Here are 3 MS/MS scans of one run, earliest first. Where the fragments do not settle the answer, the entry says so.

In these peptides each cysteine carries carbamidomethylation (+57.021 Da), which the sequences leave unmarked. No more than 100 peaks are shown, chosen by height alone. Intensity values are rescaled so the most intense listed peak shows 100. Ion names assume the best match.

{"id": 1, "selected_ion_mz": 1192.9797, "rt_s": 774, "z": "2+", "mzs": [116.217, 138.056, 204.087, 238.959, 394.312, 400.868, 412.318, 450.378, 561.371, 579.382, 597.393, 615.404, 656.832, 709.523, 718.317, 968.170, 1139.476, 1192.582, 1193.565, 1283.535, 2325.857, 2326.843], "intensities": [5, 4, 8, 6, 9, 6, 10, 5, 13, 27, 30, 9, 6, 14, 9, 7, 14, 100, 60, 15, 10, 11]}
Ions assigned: nothing assigned
First choice: unknown
Observed mass: 2383.945 Da

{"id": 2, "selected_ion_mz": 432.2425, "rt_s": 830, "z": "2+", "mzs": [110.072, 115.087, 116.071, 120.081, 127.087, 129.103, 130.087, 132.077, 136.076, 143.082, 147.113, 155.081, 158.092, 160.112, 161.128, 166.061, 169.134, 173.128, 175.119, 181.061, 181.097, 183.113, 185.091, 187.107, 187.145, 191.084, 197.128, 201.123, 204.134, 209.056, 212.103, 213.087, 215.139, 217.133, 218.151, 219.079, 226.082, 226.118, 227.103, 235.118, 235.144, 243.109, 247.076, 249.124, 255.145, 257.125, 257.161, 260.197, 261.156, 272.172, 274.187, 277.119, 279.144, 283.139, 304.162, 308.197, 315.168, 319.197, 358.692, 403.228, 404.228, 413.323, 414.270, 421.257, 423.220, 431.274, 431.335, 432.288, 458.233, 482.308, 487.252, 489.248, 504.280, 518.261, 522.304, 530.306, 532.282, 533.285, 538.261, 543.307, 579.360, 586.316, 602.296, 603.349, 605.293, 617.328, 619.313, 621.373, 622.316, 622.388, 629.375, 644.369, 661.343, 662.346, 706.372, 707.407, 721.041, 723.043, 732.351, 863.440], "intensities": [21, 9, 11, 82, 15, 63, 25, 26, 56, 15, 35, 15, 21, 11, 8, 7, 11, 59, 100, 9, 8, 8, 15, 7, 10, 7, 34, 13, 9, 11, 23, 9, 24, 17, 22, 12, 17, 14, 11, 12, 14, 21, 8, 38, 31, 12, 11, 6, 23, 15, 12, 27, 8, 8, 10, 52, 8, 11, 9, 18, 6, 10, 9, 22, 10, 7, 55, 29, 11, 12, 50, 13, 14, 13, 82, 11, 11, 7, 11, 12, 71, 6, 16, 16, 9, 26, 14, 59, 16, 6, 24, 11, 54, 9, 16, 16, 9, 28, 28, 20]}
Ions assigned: 120.081 = immonium F; 158.092 = y1-NH3; 175.119 = y1; 226.082 = b2-NH3; 243.109 = b2; 257.161 = y2-NH3; 274.187 = y2; 421.257 = y3; 522.304 = y4; 621.373 = y5
First choice: NQVTFVR
Assignment confidence: fairly confident, 85%
Cleavages seen: 5 of 6; Observed mass: 862.470 Da
Probable second peptide in the scan: MDVDVER, charge 2, m/z 432.20; its peaks: 247.076 = b2; 304.162 = y2; 403.228 = y3; 518.261 = y4; 617.328 = y5; 732.351 = y6

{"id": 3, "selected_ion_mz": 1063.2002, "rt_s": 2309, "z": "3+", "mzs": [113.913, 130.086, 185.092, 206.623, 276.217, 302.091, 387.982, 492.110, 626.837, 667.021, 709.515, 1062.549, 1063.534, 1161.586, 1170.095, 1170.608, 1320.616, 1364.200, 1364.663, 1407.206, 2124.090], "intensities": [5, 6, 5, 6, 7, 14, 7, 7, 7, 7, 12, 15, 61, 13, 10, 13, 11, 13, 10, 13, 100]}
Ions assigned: 185.092 = b2-H2O; 626.837 = y12++; 1161.586 = y22-NH3++; 1170.095 = y22++; 1364.663 = b27++; 1407.206 = y27++; 2124.090 = y20
First choice: TTATSSSNVQSPQFTSTPIGQRPGSPLSPTR
Assignment confidence: tentative, 60%
Observed mass: 3186.579 Da

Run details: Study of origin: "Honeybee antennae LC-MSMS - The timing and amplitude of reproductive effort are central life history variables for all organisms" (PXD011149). Species: Apis mellifera. Digest: trypsin. MS/MS acquired on Q Exactive.